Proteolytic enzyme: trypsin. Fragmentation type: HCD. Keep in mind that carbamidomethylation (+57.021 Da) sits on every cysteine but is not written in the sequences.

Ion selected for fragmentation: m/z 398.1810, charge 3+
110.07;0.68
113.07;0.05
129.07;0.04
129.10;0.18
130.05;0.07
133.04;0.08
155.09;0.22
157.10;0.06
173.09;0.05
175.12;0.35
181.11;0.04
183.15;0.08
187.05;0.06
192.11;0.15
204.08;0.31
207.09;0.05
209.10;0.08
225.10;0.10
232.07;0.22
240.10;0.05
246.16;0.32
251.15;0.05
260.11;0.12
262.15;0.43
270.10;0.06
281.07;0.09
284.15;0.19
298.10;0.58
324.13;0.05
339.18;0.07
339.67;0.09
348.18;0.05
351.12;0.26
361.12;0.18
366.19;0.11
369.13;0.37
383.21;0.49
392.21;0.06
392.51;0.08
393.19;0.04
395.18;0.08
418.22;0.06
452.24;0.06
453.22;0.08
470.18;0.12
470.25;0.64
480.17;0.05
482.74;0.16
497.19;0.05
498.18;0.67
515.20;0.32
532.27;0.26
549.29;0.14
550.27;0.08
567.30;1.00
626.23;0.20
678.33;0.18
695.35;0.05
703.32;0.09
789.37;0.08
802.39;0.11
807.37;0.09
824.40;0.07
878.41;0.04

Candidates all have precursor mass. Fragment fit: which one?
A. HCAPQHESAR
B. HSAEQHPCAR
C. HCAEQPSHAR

C; HCAEQPSHAR. b and y ions matched to peaks: 5 for A, 3 for B and 14 for C.

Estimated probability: 99%
Peak annotations:
* 175.12 = y1
* 246.16 = y2
* 383.21 = y3
* 192.11 = y3++
* 470.25 = y4
* 567.30 = y5
* 284.15 = y5++
* 695.35 = y6
* 348.18 = y6++
* 824.40 = y7
* 298.10 = b2
* 369.13 = b3
* 498.18 = b4
* 626.23 = b5
* 366.19 = y3-NH3
* 452.24 = y4-H2O
* 453.22 = y4-NH3
* 549.29 = y5-H2O
* 550.27 = y5-NH3
* 678.33 = y6-NH3
* 339.18 = y6-H2O++
* 339.67 = y6-NH3++
* 807.37 = y7-NH3
* 878.41 = y8-NH3
* 351.12 = b3-H2O
* 480.17 = b4-H2O
* 270.10 = a2
* 470.18 = a4
* 392.51 = prec-NH3+++
* 181.11 = int HA-CO
* 204.08 = int CA-CO
* 207.09 = int SH-H2O
* 209.10 = int HA
* 225.10 = int SH
* 232.07 = int CA
* 361.12 = int CAE
* 393.19 = int PSHA
* 110.07 = imm H
* 133.04 = imm C(cam)